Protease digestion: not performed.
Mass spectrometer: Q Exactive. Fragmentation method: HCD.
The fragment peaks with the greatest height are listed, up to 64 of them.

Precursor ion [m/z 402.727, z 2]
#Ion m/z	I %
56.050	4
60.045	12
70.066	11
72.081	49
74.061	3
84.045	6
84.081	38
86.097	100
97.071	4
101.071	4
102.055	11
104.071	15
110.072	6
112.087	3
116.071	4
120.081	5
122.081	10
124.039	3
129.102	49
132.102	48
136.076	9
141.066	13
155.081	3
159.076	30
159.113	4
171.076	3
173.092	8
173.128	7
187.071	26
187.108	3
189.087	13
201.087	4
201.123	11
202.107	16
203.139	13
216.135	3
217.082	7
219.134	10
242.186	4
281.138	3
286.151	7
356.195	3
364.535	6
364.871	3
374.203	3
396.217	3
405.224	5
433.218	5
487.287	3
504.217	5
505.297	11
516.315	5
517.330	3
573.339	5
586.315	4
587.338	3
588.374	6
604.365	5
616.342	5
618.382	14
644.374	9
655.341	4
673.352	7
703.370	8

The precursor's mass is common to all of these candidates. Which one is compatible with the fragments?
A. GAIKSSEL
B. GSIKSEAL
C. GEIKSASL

It is C, GEIKSASL. For the b and y ions, the match counts are 2 for A, 3 for B and 7 for C.

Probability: 0.95
Assignments: {"86.097": "imm L/I", "132.102": "y1", "84.081": "imm K-NH3", "159.076": "a2", "187.071": "b2", "618.382": "y6", "60.045": "imm S", "102.055": "imm E", "201.123": "y2-H2O", "505.297": "y5", "219.134": "y2", "673.352": "b7", "84.045": "imm E-H2O", "586.315": "b6", "655.341": "b7-H2O", "487.287": "y5-H2O", "374.203": "int. KSAS"}